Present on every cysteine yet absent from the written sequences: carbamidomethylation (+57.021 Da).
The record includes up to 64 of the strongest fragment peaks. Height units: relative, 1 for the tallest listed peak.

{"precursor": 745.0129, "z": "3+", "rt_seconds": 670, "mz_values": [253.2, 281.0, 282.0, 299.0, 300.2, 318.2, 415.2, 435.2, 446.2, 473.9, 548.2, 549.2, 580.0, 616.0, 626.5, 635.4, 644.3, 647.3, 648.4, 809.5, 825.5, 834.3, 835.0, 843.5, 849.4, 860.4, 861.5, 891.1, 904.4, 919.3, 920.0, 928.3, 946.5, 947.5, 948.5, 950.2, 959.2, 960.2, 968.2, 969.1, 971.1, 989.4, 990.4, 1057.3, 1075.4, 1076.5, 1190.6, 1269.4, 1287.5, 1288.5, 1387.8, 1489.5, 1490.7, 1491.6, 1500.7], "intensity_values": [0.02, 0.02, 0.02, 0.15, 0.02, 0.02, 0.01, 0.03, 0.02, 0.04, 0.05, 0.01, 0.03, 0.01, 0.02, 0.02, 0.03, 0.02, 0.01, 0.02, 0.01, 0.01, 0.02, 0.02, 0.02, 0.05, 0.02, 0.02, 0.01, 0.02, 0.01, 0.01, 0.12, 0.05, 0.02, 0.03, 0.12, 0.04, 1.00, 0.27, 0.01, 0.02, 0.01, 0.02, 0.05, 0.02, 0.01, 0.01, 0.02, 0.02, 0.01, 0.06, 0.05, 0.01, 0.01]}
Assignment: no confident match

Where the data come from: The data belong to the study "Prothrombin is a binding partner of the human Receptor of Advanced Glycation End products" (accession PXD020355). Species: Homo sapiens. The study searched for new binding partners of the receptor for advanced glycation end products (RAGE) in human plasma. It used pull-down assays with the RAGE ectodomain, separated the bound proteins by SDS-PAGE, and identified excised gel bands by LC-MS/MS. Each run is one gel spot or band from a pull-down experiment. Experimental condition: material: plasma; extract: pull-down eluate, SDS-PAGE gel band, trypsin and chymotrypsin in-gel digest; fraction: gel spot 64. Cleaved with trypsin. The mass spectrometer used was LTQ Orbitrap, with CID as the fragmentation method. Low-resolution MS/MS; allow 0.5 m/z on fragment masses.